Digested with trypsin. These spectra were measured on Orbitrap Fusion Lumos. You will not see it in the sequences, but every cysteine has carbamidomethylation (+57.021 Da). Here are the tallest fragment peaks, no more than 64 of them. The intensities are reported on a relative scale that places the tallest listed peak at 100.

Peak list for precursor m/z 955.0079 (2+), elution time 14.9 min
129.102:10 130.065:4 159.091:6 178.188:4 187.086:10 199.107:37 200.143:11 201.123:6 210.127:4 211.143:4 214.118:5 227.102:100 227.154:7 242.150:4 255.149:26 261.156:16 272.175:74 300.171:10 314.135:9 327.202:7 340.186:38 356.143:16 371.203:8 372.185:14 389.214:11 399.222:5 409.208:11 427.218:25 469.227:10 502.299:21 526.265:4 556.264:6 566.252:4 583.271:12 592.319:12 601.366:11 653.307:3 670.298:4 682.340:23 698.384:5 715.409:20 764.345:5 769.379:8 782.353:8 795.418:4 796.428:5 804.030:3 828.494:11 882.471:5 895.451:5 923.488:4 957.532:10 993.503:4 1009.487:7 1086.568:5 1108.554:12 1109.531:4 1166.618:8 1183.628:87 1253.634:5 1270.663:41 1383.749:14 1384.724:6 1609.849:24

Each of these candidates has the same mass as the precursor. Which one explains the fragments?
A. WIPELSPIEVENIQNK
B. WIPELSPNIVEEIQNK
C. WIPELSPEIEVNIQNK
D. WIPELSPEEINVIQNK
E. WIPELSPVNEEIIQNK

Answer: D
Matches among the b and y ions: 11 for A, 11 for B, 13 for C, 15 for D and 11 for E.

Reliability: confident
Matched peaks: 261.156 = y_2, 389.214 = y_3, 502.299 = y_4, 601.366 = y_5, 715.409 = y_6, 828.494 = y_7, 957.532 = y_8, 1086.568 = y_9, 1183.628 = y_10, 592.319 = y_10^2+, 1270.663 = y_11, 1383.749 = y_12, 1609.849 = y_14, 300.171 = b_2, 526.265 = b_4, 129.102 = y_1-18, 371.203 = y_3-18, 372.185 = y_3-17, 698.384 = y_6-17, 1253.634 = y_11-17, 272.175 = a_2, 199.107 = internal PE-28, 201.123 = internal LS, 211.143 = internal IP, 214.118 = internal NV, 227.102 = internal PE, 242.150 = internal IQ, 314.135 = internal SPE, 327.202 = internal INV, 340.186 = internal IPE, 356.143 = internal PEE, 427.218 = internal PELS, 469.227 = internal PEEI, 583.271 = internal PEEIN, 682.340 = internal PEEINV, 159.091 = immonium W